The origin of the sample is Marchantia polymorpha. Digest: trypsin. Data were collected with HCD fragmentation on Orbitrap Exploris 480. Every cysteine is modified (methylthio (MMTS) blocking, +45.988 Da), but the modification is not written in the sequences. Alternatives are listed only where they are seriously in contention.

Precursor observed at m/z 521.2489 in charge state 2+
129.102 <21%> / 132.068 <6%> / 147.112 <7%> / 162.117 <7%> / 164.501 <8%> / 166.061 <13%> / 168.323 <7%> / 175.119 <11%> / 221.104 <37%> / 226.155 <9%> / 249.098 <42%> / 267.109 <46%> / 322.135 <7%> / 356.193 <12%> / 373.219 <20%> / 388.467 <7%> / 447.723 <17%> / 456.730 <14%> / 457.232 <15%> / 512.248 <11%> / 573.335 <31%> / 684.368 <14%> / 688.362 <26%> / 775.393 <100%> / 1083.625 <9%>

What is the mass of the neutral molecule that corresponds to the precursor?
1040.483 Da, found by subtracting 1.00728 from the m/z and multiplying the difference by 2.

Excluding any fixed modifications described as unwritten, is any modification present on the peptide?
None to report.

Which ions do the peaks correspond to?
175.119 = y1 +R, 373.219 = y3 +PT, 573.335 = y5 +SL, 688.362 = y6 +D, 775.393 = y7 +S, 456.730 = y8^2 +H, 267.109 = b2 +EH, 356.193 = y3-NH3, 447.723 = y8-H2O^2, 249.098 = b2-H2O, 512.248 = prec-H2O^2, 457.232 = y8^2 13C

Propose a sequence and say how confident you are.
EHSDSLPTR
Reliability: very strong

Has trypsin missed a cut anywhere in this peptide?
None present.

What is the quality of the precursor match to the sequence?
m/z calculated: 521.2516. Resulting error: -5.2 ppm.

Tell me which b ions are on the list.
b2.